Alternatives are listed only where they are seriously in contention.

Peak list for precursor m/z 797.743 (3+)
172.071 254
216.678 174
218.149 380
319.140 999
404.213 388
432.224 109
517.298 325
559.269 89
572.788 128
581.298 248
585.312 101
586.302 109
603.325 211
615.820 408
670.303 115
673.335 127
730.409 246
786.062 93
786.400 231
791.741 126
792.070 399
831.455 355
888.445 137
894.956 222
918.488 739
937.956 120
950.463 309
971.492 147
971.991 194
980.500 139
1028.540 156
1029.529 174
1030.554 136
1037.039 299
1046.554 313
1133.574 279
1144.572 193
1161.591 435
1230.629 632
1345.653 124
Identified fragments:
mz,ion
1161.591,y10
581.298,y10(2+)
1230.629,b11
1345.653,b12
1144.572,y10-NH3
572.788,y10-NH3(2+)
791.741,precursor-H2O(3+)
792.070,precursor-NH3(3+)
Rank 1: QSLNSWNSSLLDLETLSLQSR, possible

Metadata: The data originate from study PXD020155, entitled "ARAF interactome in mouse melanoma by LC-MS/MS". Sample from Mus musculus. The sample: strain: NRAS-mutated mouse melanoma cells; material: cultured melanoma cells; medium: HAM F-12 with 10% fetal bovine serum; extract: anti-ARAF immunoprecipitation, on-bead tryptic digest. The digest was prepared with trypsin. Acquisition: HCD on Q Exactive HF-X.